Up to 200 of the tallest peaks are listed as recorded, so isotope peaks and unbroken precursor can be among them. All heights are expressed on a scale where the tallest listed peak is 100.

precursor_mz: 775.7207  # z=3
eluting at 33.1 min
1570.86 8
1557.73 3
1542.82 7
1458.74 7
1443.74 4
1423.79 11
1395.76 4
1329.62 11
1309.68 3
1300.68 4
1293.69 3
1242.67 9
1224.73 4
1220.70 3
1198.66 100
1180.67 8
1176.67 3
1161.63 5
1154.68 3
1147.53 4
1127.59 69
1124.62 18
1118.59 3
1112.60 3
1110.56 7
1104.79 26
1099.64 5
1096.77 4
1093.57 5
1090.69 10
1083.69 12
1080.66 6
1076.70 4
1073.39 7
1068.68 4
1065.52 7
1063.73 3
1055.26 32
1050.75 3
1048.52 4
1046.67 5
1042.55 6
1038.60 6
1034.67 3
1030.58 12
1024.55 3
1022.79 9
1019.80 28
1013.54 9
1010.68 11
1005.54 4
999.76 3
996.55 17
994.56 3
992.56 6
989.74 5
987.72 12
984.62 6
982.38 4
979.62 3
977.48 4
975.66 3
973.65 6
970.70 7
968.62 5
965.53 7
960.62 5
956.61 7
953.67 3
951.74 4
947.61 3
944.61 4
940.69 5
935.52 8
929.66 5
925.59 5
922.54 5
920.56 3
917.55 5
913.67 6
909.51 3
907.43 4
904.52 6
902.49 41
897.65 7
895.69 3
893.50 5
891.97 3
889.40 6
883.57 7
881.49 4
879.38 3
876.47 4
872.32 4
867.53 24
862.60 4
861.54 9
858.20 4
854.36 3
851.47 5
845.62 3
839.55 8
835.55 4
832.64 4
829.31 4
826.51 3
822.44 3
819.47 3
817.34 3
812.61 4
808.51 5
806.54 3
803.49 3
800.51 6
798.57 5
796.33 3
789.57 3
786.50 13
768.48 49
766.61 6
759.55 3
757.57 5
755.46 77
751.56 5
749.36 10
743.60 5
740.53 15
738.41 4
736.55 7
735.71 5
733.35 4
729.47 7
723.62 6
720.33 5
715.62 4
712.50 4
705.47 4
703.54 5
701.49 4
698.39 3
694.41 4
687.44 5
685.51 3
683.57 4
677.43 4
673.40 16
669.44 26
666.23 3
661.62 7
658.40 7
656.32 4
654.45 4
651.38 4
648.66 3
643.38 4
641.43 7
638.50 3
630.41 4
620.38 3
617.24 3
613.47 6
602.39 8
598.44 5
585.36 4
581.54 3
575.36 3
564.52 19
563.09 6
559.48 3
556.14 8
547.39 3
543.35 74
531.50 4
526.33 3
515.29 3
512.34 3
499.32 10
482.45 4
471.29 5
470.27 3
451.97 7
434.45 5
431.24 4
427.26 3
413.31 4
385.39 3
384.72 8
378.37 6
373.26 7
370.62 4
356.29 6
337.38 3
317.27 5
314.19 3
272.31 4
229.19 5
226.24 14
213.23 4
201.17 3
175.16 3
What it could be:
#1 GRDAVGLVVESDPQFPDPEAAR [confident]
Mods: none
Elemental formula: C100H157N29O35
Monoisotopic mass: 2324.1397 Da
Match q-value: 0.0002
Observed mass: 2324.140 Da
Identified fragments:
y1: 175.16
y3: 317.27
b5: 499.32
y5: 543.35
y10(2+): 564.52
y6: 658.40
b7: 669.44
a8: 740.53
y7: 755.46
b8: 768.48
a9: 839.55
b9: 867.53
y8: 902.49
y9-NH3: 1013.54
y9: 1030.58
b11: 1083.69
y10: 1127.59
b12: 1198.66
y11: 1242.67
y12: 1329.62
b14: 1423.79
y13: 1458.74
y14: 1557.73
b15: 1570.86

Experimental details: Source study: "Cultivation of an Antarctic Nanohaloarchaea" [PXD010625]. Sample details: run type: fraction series; organism: Candidatus Nanohaloarchaeum antarcticus with Halorubrum lacusprofundi (enrichment co-culture); material: cells (whole cell protein extract); extract: SDS-PAGE gel slice, in-gel trypsin digest; fraction: gel slice below 52 kDa. Proteolysis: trypsin. What were the spectra measured on? Orbitrap Fusion Lumos. The fragment scans are low resolution (about ±0.5 m/z).